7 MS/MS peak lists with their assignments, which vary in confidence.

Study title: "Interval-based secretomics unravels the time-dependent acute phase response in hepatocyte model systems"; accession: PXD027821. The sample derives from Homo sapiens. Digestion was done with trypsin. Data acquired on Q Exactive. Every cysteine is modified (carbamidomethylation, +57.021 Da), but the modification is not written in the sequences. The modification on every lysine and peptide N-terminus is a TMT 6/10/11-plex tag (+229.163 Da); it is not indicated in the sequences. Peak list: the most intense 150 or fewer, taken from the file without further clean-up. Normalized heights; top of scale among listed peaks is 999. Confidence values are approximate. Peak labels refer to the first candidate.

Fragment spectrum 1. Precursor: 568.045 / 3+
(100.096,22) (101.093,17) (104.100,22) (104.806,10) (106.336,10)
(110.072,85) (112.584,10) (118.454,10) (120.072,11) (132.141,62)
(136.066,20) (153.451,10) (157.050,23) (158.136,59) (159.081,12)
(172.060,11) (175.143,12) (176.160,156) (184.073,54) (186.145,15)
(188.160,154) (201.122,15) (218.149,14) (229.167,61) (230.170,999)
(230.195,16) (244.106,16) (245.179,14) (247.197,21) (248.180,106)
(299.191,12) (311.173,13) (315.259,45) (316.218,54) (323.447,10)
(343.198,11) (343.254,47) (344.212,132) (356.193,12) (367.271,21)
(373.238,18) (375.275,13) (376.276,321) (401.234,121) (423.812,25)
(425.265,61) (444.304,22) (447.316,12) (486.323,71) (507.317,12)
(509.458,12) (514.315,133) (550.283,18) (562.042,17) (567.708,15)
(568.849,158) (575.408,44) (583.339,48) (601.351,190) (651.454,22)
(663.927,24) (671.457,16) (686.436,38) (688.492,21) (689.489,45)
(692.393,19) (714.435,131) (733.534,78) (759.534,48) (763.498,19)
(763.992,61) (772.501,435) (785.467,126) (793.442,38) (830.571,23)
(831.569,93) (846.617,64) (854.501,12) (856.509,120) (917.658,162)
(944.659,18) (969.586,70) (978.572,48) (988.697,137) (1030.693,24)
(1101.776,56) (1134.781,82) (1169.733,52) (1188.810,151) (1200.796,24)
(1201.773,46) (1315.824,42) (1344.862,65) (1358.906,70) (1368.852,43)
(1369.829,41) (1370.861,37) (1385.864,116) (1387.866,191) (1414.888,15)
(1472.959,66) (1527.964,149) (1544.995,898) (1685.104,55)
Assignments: 230.17 = cleaved tag; 316.22 = a1+; 343.20 = internal SLAA; 344.21 = b1+; 367.27 = y2++; 373.24 = a2+; 376.28 = y1+; 401.23 = b2+; 423.81 = y3++; 486.32 = a3+; 514.32 = b3+; 562.04 = p-H2O+++; 583.34 = b4-H2O+; 601.35 = b4+; 651.45 = y8++; 663.93 = b9++; 686.44 = a5+; 714.44 = b5+; 733.53 = y2+; 785.47 = b6+; 846.62 = y3+; 856.51 = b7+; 917.66 = y4+; 969.59 = b8+; 988.70 = y5+; 1101.78 = y6+; 1188.81 = y7+; 1358.91 = y9+
Sequence: NGLSLAALKK
Certainty: very high
Share of listed intensity explained: 44%; Cleavages seen: 9 of 9; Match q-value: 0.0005; Protein match: Histone H1.5 (H1-5, P16401)

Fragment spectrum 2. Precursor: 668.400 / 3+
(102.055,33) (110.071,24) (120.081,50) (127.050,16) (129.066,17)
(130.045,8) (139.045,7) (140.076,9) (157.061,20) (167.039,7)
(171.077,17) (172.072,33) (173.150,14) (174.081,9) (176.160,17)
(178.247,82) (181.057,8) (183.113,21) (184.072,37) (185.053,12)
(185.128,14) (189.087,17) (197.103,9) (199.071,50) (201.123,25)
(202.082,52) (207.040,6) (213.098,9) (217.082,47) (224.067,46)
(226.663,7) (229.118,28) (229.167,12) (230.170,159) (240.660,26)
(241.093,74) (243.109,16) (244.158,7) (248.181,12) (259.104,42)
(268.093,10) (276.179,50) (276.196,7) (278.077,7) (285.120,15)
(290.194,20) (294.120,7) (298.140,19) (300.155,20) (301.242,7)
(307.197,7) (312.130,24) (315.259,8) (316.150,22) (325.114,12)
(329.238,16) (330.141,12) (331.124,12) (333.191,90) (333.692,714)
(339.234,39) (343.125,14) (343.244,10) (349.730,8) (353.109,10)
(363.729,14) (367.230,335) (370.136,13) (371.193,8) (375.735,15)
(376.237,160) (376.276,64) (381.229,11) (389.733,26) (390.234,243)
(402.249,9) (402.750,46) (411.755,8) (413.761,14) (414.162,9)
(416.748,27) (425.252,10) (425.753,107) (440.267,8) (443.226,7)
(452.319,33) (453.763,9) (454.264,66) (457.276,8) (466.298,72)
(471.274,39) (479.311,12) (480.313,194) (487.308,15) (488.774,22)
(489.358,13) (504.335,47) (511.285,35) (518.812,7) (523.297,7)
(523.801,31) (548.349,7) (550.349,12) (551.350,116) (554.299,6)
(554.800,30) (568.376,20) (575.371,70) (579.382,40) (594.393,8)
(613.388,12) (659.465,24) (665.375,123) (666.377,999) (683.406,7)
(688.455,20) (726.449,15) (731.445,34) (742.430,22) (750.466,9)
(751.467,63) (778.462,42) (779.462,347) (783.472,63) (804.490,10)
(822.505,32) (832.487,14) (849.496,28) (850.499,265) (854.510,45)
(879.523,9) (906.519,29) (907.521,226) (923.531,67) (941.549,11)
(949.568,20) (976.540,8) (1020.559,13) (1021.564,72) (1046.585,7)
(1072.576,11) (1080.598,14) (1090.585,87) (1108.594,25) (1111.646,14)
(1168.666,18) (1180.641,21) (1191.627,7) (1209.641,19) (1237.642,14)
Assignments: 110.07 = imm H; 120.08 = imm F; 230.17 = cleaved tag; 244.16 = y2-NH3++; 290.19 = b3++; 301.24 = a1+; 329.24 = b1+; 363.73 = b4++; 376.28 = y1+; 466.30 = b2+; 471.27 = b7++; 487.31 = y2-NH3+; 504.34 = y2+; 518.81 = b8-H2O++; 575.37 = y3+; 579.38 = b3+; 688.46 = y4+; 726.45 = b4+; 783.47 = b5+; 854.51 = b6+; 923.53 = b7-H2O+; 941.55 = b7+; 949.57 = y7+; 1111.65 = b9+; 1168.67 = b10+
Sequence: VHLFGASLGGFLAQK
Certainty: high
Share of listed intensity explained: 13%; Cleavages seen: 14 of 14; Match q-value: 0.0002; Protein match: Maspardin (SPG21, Q9NZD8)

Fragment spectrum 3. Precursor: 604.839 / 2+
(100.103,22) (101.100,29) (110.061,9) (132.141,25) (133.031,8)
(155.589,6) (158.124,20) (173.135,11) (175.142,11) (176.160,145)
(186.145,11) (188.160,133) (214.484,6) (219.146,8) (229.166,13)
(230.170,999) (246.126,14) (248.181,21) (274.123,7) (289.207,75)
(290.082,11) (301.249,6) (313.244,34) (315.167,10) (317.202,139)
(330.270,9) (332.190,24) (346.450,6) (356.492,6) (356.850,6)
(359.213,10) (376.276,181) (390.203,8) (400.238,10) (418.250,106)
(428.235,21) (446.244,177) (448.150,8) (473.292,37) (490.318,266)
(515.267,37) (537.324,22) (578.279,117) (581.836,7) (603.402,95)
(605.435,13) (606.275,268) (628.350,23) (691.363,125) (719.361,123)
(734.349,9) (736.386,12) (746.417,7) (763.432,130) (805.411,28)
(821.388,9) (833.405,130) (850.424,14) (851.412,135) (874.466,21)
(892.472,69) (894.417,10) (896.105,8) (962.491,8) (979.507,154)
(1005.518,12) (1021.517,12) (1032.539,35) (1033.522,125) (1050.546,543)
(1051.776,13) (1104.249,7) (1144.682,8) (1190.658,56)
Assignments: 230.17 = cleaved tag; 289.21 = a1+; 317.20 = b1+; 376.28 = y1+; 473.29 = y2-NH3+; 490.32 = y2+; 691.36 = a5+; 719.36 = b5+; 805.41 = a6+; 833.41 = b6+; 874.47 = y6-H2O+; 892.47 = y6+
Sequence: SAAEMNK
Certainty: moderate

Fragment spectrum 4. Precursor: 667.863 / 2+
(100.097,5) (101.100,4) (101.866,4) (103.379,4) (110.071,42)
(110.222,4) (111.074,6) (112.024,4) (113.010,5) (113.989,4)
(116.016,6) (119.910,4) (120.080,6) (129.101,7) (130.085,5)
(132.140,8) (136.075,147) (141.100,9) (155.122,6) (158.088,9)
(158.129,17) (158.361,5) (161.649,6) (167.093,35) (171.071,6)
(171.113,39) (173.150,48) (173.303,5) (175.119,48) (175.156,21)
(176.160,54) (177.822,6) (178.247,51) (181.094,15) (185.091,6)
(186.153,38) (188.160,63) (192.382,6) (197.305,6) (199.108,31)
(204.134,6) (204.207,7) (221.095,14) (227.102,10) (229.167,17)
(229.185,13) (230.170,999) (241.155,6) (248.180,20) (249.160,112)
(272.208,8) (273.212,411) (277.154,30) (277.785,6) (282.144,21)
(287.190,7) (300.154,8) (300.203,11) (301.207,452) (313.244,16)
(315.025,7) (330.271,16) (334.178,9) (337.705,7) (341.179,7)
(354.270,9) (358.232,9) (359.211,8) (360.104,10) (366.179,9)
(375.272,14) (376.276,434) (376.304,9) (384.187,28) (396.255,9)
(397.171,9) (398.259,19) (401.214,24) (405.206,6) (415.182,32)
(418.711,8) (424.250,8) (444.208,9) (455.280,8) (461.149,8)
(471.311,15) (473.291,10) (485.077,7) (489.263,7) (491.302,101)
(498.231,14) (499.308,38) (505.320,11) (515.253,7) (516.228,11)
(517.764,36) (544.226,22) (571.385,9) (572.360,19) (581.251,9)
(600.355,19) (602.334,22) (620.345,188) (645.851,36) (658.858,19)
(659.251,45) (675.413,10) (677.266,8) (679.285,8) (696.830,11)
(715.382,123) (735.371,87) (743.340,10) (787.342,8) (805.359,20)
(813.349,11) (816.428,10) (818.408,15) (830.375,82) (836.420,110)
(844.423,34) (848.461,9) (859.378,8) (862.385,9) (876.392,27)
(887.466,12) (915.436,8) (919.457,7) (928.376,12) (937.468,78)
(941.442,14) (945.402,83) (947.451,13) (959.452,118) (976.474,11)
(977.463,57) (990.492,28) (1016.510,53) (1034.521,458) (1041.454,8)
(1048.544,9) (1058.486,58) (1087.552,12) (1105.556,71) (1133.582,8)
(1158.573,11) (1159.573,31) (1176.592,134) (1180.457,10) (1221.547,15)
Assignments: 171.11 = internal PT-CO; 199.11 = internal PT; 230.17 = cleaved tag; 273.21 = a1+; 282.14 = internal PTT-H2O; 300.15 = internal PTT; 301.21 = b1+; 360.10 = internal DED; 376.28 = y1+; 398.26 = b2+; 415.18 = internal PTTD; 418.71 = y5++; 461.15 = internal TDED; 471.31 = a3+; 473.29 = y2-H2O+; 491.30 = y2+; 499.31 = b3+; 517.76 = y7++; 544.23 = internal PTTDE; 572.36 = a4+; 600.36 = b4+; 602.33 = y3-H2O+; 620.35 = y3+; 658.86 = p-H2O++; 659.25 = internal PTTDED; 715.38 = b5+; 735.37 = y4+; 816.43 = a6+; 818.41 = y5-H2O+; 836.42 = y5+; 844.42 = b6+; 919.46 = y6-H2O+; 937.47 = y6+; 941.44 = b7-H2O+; 959.45 = b7+; 1016.51 = y7-H2O+; 1034.52 = y7+
Sequence: APTTDEDK
Certainty: very high
Share of listed intensity explained: 66%; Cleavages seen: 7 of 7; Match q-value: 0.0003

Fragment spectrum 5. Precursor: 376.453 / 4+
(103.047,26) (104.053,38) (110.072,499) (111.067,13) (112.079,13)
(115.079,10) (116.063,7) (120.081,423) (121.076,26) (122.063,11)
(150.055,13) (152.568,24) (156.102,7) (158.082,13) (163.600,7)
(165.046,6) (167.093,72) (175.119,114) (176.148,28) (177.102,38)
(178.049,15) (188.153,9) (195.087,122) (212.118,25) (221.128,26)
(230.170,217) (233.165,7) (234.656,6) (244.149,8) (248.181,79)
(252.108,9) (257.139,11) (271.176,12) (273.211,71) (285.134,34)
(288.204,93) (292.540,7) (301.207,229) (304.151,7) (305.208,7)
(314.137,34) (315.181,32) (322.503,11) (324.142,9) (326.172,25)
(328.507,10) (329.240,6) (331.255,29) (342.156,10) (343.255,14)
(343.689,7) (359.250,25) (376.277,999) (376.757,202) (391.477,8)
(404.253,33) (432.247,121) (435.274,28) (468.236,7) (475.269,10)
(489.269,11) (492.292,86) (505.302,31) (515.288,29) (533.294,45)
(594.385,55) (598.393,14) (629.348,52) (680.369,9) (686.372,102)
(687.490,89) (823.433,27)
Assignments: 104.05 = imm M; 110.07 = imm H; 120.08 = imm F; 167.09 = internal HG-CO; 175.12 = y1+; 195.09 = internal HG; 230.17 = cleaved tag; 252.11 = internal GHG; 257.14 = internal FH-CO; 271.18 = y2-NH3+; 273.21 = a1+; 285.13 = internal FH; 288.20 = y2+; 301.21 = b1+; 315.18 = y5++; 342.16 = internal FHG; 343.69 = y6++; 404.25 = a2+; 432.25 = b2+; 435.27 = y3+; 475.27 = y4-NH3+; 492.29 = y4+; 505.30 = a3+; 515.29 = b3-H2O+; 533.29 = b3+; 629.35 = y5+; 680.37 = b4+; 686.37 = y6+; 823.43 = y7+
Sequence: AMTFHGHGFLR
Certainty: very high
Share of listed intensity explained: 56%; Cleavages seen: 10 of 10; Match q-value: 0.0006; Protein match: Laminin subunit alpha-5 (LAMA5, O15230)

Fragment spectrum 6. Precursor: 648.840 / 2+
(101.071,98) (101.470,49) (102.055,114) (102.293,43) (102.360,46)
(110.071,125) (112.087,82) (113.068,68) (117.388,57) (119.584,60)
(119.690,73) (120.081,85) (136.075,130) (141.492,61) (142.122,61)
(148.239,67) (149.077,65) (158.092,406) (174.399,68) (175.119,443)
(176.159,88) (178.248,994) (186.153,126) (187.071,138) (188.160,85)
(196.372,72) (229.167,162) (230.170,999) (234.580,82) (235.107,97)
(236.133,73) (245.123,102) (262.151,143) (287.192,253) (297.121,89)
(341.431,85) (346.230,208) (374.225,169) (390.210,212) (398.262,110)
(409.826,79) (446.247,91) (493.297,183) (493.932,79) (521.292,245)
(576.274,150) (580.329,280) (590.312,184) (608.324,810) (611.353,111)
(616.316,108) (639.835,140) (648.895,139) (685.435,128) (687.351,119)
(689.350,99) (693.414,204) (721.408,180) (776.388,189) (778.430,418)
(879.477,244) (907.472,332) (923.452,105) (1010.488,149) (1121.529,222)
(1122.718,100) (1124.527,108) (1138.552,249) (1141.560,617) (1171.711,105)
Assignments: 101.07 = imm Q; 102.06 = imm E; 112.09 = imm R-NH3; 120.08 = imm F; 158.09 = y1-NH3+; 175.12 = y1+; 187.07 = internal GE; 230.17 = cleaved tag; 235.11 = internal SF; 245.12 = y2-NH3+; 262.15 = y2+; 287.19 = b1+; 346.23 = a2+; 374.23 = b2+; 390.21 = y3+; 493.30 = a3+; 521.29 = b3+; 576.27 = y5+; 580.33 = a4+; 590.31 = b4-H2O+; 608.32 = b4+; 639.84 = p-H2O++; 693.41 = a5+; 721.41 = b5+; 776.39 = y7+; 778.43 = b6+; 879.48 = a7+; 907.47 = b7+; 923.45 = y8+; 1010.49 = y9+
Sequence: GSFSLGEQSR
Certainty: very high
Share of listed intensity explained: 58%; Cleavages seen: 9 of 9; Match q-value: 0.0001; Protein match: DDB1- and CUL4-associated factor 11 (DCAF11, Q8TEB1)

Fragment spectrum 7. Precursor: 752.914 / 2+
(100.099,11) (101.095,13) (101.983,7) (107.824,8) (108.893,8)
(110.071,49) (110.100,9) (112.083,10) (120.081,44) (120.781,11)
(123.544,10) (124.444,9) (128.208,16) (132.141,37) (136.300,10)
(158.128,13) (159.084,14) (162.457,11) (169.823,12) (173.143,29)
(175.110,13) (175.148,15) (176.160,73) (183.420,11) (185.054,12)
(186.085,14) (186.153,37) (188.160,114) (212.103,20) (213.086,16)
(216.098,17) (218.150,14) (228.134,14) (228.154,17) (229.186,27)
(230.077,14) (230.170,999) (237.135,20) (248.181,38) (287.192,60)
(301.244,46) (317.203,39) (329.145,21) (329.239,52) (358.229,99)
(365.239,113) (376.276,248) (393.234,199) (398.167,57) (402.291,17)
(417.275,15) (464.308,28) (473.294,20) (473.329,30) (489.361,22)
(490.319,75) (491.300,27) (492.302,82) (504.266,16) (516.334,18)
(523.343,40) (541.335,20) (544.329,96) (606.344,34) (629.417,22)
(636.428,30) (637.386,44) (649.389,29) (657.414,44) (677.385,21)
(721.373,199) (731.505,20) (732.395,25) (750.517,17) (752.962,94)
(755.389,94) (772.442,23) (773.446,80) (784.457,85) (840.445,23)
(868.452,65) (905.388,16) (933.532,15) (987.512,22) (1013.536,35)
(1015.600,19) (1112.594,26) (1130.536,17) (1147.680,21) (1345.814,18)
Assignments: 120.08 = imm F; 230.17 = cleaved tag; 329.15 = internal VND; 365.24 = a1+; 376.28 = y1+; 393.23 = b1+; 464.31 = a2+; 473.29 = y2-NH3+; 490.32 = y2+; 492.30 = b2+; 606.34 = b3+; 637.39 = y3+; 721.37 = b4+; 784.46 = y4+; 1013.54 = y6+; 1112.59 = y7+
Sequence: YVNDFFNK
Certainty: very high
Share of listed intensity explained: 51%; Cleavages seen: 7 of 7; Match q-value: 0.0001; Protein match: Hepatocyte growth factor receptor (MET, P08581)